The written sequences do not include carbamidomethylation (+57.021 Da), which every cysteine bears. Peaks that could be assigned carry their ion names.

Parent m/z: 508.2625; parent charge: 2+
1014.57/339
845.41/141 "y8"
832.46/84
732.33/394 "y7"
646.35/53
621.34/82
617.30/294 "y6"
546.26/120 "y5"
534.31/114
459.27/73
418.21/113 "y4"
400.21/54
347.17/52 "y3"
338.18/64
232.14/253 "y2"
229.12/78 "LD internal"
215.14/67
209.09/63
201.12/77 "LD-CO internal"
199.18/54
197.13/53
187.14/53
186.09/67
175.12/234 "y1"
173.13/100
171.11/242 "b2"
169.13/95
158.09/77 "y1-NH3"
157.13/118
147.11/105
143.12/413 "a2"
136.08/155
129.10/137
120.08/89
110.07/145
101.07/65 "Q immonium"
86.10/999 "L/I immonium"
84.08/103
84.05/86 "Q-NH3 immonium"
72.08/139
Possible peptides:
1) GLLDAQADGR	99%
Mods: none
Chemical formula: C41H70N14O16
Precursor error: +1.0 ppm
Explained intensity: 60%
Bond coverage: 8 of 9
From protein: Amino acid permease/ SLC12A domain-containing protein (SMACR_09625, A0A8S8ZFP5)
Location: 317-326
Taxon: Sordaria macrospora
Neutral mass: 1014.510 Da
Residues the ladder does not order: G1-L2

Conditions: In terms of species, the sample is from Sordaria macrospora. Cleavage enzyme: trypsin. The data come from Q Exactive HF. Fragments with a clear isotope pattern were recalculated as singly charged ions.